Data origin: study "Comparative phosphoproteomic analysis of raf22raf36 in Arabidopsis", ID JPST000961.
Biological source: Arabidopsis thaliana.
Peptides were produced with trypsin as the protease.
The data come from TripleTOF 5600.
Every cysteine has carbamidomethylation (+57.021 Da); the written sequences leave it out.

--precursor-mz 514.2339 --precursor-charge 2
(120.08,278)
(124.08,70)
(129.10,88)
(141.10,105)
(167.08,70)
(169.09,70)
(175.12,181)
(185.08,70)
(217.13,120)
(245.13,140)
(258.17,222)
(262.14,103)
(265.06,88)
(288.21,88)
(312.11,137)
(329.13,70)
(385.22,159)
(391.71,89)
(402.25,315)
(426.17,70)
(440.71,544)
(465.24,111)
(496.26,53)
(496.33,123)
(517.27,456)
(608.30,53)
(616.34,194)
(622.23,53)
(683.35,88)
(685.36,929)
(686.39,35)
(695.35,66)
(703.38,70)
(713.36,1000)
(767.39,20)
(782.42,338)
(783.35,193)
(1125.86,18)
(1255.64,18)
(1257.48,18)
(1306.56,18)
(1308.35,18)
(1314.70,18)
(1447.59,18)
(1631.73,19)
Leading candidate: FPS[Phospho]VDNIR [high]
Precursor error: -0.3 ppm
Share of listed intensity explained: 59%
Cleavages seen: 7 of 7
Measured neutral mass: 1026.453 Da
Residues the ladder does not order: none
Peak identities:
- y(6)-H3PO4+, 685.36
- y(7)++, 440.71
- y(4)+, 517.27
- y(7)-H3PO4+, 782.42
- y(3)+, 402.25
- immonium F, 120.08
- y(5)+, 616.34
- y(6)+, 783.35
- y(1)+, 175.12
- y(3)-NH3+, 385.22
- b(2)+, 245.13
- a(2)+, 217.13
- prec-H3PO4++, 465.24
- y(7)-H3PO4++, 391.71
- y(2)+, 288.21